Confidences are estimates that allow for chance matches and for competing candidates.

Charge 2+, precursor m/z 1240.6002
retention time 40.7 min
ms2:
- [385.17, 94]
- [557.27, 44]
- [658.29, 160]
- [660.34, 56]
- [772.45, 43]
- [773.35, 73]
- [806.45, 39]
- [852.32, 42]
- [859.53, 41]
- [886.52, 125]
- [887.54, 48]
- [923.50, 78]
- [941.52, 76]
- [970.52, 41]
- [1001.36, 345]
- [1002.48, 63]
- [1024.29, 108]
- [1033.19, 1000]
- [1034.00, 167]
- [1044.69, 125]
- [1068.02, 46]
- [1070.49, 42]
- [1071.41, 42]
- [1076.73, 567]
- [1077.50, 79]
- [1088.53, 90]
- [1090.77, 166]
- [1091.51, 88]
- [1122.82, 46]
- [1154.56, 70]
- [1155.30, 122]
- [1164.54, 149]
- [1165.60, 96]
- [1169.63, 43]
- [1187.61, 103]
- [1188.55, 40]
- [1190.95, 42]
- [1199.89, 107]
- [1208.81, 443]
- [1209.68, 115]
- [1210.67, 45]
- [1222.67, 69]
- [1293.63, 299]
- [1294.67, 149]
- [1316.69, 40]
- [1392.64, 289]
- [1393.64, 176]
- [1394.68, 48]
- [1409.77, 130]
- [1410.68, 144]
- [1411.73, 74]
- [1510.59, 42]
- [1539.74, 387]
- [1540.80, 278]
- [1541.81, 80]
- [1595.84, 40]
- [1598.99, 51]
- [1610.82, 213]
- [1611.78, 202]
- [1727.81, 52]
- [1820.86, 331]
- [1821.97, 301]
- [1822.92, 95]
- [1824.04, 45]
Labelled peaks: y3 +PLR = 385.17; y5 +GD = 557.27; y6 +T = 658.29; y7 +D = 773.35; y8 +L = 886.52; y9 +D = 1001.36; y10 +Y = 1164.54; y11 +E = 1293.63; y12 +V = 1392.64; y13 +F = 1539.74; y14 +A = 1610.82; y16 +PL = 1820.86; y18++ +PM[+15.9949] = 1033.19; y19++ +S = 1076.73; y21++ +GV = 1154.56; b7 = 660.34; b10 +PLA = 941.52; b11 +F = 1088.53; b12 +V = 1187.61; b13 +E = 1316.69; b9-H2O = 852.32; b10-H2O = 923.50; b11-H2O = 1070.49; b12-H2O = 1169.63; y8 isotope = 887.54; y9 isotope = 1002.48; y10 isotope = 1165.60; b12 isotope = 1188.55; y11 isotope = 1294.67; y12 isotope = 1393.64; y13 isotope = 1540.80; y14 isotope = 1611.78; y16 isotope = 1821.97
Shortlist:
- TAGVSPM[+15.9949]PLAFVEYDLDTGDPLR - 99%
Precursor mass error: -3.3 ppm
Bond coverage: 15 of 22
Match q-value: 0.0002
Source protein: Medium/long-chain-fatty-acid--CoA ligase FadD6 (fadD6, O05307)
Residues: 364-386
Species: Mycobacterium tuberculosis
Neutral mass: 2479.186 Da
Order not shown by the fragments: T1-A2, G3-V4, P6-M7, P8-L9, G19-D20, P21-R23

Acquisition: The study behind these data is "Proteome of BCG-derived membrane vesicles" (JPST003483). Sample species: Mycobacterium tuberculosis variant bovis BCG. Sample conditions: strain: BCG; material: membrane vesicles; extract: SDS-PAGE in-gel tryptic digest. Digestion of the proteins employed trypsin. MS/MS acquired on LTQ Orbitrap Velos Pro. The fragment scans are low resolution (about ±0.5 m/z).